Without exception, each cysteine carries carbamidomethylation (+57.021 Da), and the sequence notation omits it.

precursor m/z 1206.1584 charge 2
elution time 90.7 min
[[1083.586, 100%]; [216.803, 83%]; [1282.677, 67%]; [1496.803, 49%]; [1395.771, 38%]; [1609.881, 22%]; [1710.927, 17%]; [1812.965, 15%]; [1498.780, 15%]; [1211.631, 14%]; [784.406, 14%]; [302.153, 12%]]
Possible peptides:
  MIGLNATTLTIAQPQVQTNIQR (0.90)
Modifications: none | Calculated monoisotopic mass: 2410.3002 Da | Intensity explained: 75% | Bonds covered: 8 of 21 | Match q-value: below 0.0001 | Observed mass: 2410.302 Da | Residues the ladder does not order: M1-G3, L4-T7, P14-R22
Peak annotations:
* 302.153 = b3+
* 784.406 = b8-H2O+
* 1083.586 = y9+
* 1211.631 = y10+
* 1282.677 = y11+
* 1395.771 = y12+
* 1496.803 = y13+
* 1609.881 = y14+
* 1710.927 = y15+

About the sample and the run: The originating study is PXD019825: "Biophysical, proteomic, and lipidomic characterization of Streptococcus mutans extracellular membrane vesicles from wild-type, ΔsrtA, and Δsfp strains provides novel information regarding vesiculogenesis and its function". The sample originates from Streptococcus mutans serotype C. Sample conditions: material: cytoplasmic membrane; medium: Terleckyj defined medium; genotype: sfp deletion. Proteins were digested with trypsin. Data acquired on Q Exactive HF.